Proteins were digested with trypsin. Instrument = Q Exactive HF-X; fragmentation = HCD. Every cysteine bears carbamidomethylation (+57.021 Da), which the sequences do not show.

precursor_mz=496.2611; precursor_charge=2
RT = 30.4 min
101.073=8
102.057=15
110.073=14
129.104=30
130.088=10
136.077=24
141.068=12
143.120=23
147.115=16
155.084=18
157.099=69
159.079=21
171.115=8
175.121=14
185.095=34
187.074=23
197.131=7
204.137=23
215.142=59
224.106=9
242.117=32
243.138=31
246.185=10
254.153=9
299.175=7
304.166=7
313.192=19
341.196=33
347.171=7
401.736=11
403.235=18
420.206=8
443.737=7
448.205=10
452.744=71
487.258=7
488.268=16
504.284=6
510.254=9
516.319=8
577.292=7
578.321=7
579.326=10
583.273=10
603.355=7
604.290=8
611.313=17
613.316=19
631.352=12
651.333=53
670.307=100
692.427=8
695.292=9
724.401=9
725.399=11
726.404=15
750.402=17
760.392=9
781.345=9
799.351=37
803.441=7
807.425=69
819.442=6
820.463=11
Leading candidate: SPGVYFHGK - 99%
Mods: none
Precursor error: +15.4 ppm
Share of listed intensity explained: 46%
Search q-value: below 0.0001
Order not fixed by the main ion series: none
Peak annotations: y1 +K (147.115); y2 +G (204.137); y3 +H (341.196); y4 +F (488.268); y5 +Y (651.333); y6 +V (750.402); y7 +G (807.425); y8²⁺ +P (452.744); b2 +SP (185.095); b3 +G (242.117); y1-H2O (129.104); y1-NH3 (130.088); b3-H2O (224.106); a2 (157.099); precursor-H2O²⁺ (487.258); int. PG (155.084); int. PGV (254.153); int. YFH (448.205); imm H (110.073); imm Y (136.077)
Probable co-eluting peptide: ETEDIVER, charge 2, m/z 495.75; its peaks: y1 (175.121); y2 (304.166); y3 (403.235); y4 (516.319); y5 (631.352); y6 (760.392)